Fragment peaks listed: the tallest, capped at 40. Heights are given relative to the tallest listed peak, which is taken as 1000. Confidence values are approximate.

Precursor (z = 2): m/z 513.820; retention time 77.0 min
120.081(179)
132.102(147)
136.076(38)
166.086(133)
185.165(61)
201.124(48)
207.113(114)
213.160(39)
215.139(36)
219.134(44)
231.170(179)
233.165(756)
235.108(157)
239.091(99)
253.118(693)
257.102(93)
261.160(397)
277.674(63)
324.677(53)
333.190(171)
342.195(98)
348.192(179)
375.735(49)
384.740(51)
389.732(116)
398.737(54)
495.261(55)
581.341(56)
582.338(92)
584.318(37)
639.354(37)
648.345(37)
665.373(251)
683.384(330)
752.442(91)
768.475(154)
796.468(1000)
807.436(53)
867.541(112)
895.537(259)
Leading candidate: TRNPLTLVI
Confidence: 0.95
Molecular formula: C46H83N13O13
Share of listed intensity explained: 46%
Fragment matches: y1 132.102 | y2-H2O 213.160 | internal-LT 215.139 | y2 231.170 | b6-H2O^2 333.190 | b6^2 342.195 | b7-H2O^2 389.732 | b7^2 398.737 | b5 582.338 | b6-H2O 665.373 | b6 683.384 | a7 768.475 | b7 796.468 | a8 867.541 | b8 895.537

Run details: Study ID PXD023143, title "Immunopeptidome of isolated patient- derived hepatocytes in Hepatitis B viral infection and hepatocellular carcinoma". Species of origin: Homo sapiens. Experimental condition: extract: HLA-I bound peptides (immunoprecipitation). The spectra come from peptides that were not subjected to protease digestion. Run on Orbitrap Fusion Lumos, fragmented with HCD.